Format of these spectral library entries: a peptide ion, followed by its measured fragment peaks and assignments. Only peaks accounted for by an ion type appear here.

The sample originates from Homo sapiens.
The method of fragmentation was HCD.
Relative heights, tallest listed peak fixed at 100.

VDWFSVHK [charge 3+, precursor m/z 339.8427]
110.071 35 imm. H
120.081 20 imm. F
129.102 9 y_1-H2O
130.086 6 y_1-NH3
147.113 9 y_1
159.091 39 imm. W
187.107 15 a_2
215.102 10 b_2
266.161 34 y_2-H2O
284.171 53 y_2
306.158 15 internal SVH-H2O
309.173 1 y_5++
324.166 16 internal SVH
365.230 2 y_3-H2O
383.239 9 y_3
393.699 11 y_6-NH3++
402.215 5 y_6++
449.182 2 internal DWF
452.263 4 y_4-H2O
459.725 7 y_7++
470.271 47 y_4
599.329 15 y_5-H2O
617.340 100 y_5
Assignment confidence: confident, 99%

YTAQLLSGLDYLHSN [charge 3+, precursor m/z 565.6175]
136.076 36 imm. Y
237.124 10 a_2
357.151 34 y_3
374.667 9 y_6++
470.235 17 y_4
503.244 34 y_9++
559.781 11 y_10++
560.282 17 b_5-NH3
577.299 36 b_5
633.311 55 y_5
748.329 100 y_6
834.439 17 b_8
861.413 16 y_7
918.432 13 y_8
1005.475 19 y_9
Assignment confidence: confident, 99%

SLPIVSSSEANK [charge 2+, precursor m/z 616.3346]
129.103 5 y_1-H2O
147.114 4 y_1
173.130 42 a_2
183.150 55 internal LP-CO
201.125 10 b_2
211.146 43 internal LP
261.157 6 y_2
298.178 8 b_3
310.215 13 internal PIV
332.194 6 y_3
383.270 1 a_4
397.247 4 internal PIVS
411.265 2 b_4
461.240 1 y_4
507.266 3 y_10-H2O++
516.276 87 y_10++
548.272 5 y_5
635.304 13 y_6
704.329 1 y_7-H2O
722.337 50 y_7
821.406 100 y_8
934.489 17 y_9
1031.540 36 y_10
Assignment confidence: confident, 99%